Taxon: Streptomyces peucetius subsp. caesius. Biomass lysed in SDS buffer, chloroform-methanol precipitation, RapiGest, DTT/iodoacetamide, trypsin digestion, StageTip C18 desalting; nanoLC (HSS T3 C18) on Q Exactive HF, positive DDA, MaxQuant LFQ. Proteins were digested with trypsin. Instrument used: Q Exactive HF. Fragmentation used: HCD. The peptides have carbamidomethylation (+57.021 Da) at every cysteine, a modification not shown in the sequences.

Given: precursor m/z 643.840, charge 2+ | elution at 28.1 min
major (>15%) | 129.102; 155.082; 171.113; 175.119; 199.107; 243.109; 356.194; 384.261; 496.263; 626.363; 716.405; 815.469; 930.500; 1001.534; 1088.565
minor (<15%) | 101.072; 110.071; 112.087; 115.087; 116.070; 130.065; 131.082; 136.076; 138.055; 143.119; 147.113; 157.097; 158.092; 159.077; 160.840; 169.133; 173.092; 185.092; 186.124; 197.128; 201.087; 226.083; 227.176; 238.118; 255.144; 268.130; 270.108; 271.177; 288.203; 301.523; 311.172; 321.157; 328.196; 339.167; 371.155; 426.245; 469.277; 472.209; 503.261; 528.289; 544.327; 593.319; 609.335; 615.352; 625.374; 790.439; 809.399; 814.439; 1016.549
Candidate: TPSADVTAQQLR
Certainty: 99%
Also possible: none
Monoisotopic mass: 1285.6626 Da; Cleavages seen: 10 of 11; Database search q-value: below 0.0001; Protein: Type VII secretion protein EccCa (eccCa, A0ABY6ID25); Protein positions: 1192-1203; Species: Streptomyces peucetius; Observed mass: 1285.665 Da
Explained peaks: 175.119 (y1); 288.203 (y2); 544.327 (y4); 615.352 (y5); 716.405 (y6); 815.469 (y7); 930.500 (y8); 1001.534 (y9); 1088.565 (y10); 593.319 (y11^2); 199.107 (b2); 472.209 (b5); 158.092 (y1-17); 271.177 (y2-17); 268.130 (b3-18); 339.167 (b4-18); 171.113 (a2); 371.155 (int PSAD); 101.072 (imm. Q); 112.087 (imm. R-17)